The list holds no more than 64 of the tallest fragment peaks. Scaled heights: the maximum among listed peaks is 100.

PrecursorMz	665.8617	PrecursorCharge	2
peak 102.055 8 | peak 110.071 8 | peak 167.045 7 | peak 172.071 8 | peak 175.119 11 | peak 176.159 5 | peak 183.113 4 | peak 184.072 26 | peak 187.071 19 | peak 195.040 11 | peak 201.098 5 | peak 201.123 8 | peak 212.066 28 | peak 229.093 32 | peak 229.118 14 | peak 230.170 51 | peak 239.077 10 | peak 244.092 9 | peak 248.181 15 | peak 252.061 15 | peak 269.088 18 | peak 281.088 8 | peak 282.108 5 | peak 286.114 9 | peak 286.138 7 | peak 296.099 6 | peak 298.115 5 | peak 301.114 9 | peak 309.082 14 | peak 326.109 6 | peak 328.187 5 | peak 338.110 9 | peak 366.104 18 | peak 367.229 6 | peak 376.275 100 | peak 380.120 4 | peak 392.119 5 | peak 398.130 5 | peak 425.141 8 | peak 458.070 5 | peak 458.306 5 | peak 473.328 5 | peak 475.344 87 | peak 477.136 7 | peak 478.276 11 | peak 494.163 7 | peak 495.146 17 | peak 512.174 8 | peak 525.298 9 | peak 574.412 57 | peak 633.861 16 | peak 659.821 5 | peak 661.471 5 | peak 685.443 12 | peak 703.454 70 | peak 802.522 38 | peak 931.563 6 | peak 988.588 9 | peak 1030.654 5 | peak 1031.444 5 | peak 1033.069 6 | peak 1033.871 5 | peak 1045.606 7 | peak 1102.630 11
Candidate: NNGGGEVEVVK(+229.16)
Match probability: 0.99
Mods: a TMT 6/10/11-plex tag on K11 | Chemical formula: C53[13C]4H96N15[15N]O20 | Calculated mass: 1329.7091 Da | Error: -0.2 ppm | Explained intensity: 67% | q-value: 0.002 | Organism: Mus musculus | Order not shown by the fragments: none
Fragment assignments: E immonium 102.055; internal-NG 172.071; internal-GE 187.071; a2 201.098; internal-EV-CO 201.123; b2-NH3 212.066; b2 229.093; internal-EV 229.118; tag ion 230.170; internal-GGE 244.092; b3-NH3 269.088; b3 286.114; internal-GEV 286.138; internal-GGGE 301.114; b4-NH3 326.109; internal-VEV 328.187; y1 376.275; y2 475.344; b6-NH3 512.174; y3 574.412; y4-H2O 685.443; y4 703.454; y5 802.522; y6 931.563; y7 988.588; y8 1045.606; y9 1102.630

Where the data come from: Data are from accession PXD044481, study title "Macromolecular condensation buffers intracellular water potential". The sample comes from Mus musculus. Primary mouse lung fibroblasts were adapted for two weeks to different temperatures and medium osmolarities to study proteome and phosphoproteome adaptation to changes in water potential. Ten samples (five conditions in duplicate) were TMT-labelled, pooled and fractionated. The sample: material: primary lung fibroblasts; tmt channels: control, hypoosmotic, hyperosmotic, low temperature, high temperature (duplicates) mixed in one run. Proteins were proteolysed with trypsin. The fragmentation method was HCD, and the measurements were made on Q Exactive.